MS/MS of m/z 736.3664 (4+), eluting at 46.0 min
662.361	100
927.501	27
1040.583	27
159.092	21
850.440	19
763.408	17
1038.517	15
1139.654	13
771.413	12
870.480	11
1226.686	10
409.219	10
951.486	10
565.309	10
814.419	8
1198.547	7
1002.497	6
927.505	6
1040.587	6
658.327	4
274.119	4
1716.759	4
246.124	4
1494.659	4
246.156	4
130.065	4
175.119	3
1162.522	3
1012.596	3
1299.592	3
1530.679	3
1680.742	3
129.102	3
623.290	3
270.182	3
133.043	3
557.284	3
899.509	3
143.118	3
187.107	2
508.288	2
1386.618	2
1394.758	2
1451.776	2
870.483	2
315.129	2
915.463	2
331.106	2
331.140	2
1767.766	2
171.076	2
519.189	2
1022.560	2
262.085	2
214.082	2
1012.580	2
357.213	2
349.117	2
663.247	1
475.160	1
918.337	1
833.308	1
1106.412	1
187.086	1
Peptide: KNGAWTLVGIVSWGSSTC[Carbamidomethyl]STSTPGVYAR 99%
Molecular formula: C129H200N36O41S | Calculated monoisotopic mass: 2941.4392 Da | Error: -0.9 ppm | Backbone bonds with an ion: 22 of 27 | Neutral mass: 2941.436 Da
Peak labels:
175.119,y1
246.156,y2
409.219,y3
508.288,y4
565.309,y5
662.361,y6
763.408,y7
850.440,y8
951.486,y9
1038.517,y10
1198.547,y11
1299.592,y12
1386.618,y13
1530.679,y15
1716.759,y16
557.284,b5
658.327,b6
771.413,b7
870.483,b8
927.505,b9
1040.587,b10
1139.654,b11
1226.686,b12
1394.758,b13-H2O
1451.776,b14-H2O
899.509,a9
1012.596,a10
187.107,int VS
246.124,int SW-CO
262.085,int TC[Carbamidomethyl]
270.182,int LVG
274.119,int SW
331.106,int STC[Carbamidomethyl]-H2O
331.140,int SWG
349.117,int STC[Carbamidomethyl]
357.213,int GIVS
133.043,immonium C(cam)
159.092,immonium W

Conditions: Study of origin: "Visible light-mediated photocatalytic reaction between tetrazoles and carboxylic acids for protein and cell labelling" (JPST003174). Proteolytic enzyme: trypsin. Frag. method: HCD.